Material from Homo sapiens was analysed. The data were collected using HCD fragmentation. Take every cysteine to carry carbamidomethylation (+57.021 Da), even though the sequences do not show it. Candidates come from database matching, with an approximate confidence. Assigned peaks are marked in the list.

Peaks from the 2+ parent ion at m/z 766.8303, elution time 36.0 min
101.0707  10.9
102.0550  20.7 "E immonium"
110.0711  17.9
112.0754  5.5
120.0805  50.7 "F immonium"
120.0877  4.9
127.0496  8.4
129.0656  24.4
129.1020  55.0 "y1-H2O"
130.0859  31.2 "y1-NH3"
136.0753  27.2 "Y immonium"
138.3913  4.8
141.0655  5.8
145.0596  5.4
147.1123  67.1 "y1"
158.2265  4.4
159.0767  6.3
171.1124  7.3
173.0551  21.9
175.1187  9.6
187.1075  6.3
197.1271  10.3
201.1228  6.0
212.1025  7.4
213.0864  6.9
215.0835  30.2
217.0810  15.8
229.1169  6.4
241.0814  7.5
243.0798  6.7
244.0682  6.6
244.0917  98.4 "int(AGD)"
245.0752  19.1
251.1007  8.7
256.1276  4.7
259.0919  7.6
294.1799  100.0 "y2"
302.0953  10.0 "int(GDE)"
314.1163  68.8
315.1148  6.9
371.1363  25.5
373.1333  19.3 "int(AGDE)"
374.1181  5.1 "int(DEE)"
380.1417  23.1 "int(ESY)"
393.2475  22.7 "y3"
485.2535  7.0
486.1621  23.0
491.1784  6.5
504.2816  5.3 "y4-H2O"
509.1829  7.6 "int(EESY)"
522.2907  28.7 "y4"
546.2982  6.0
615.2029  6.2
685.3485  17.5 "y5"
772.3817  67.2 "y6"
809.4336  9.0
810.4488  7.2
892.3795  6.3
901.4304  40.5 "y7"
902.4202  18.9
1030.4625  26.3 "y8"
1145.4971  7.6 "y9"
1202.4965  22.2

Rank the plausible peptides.
CVAGDEESYEVFK (99%)

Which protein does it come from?
Creatine kinase B-type (CKB, P12277), residues 74 to 86 (shared; other genes: 1).

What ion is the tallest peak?
m/z 294.1799 is identified as y2, representing the last 2 residues (FK), charge 1+.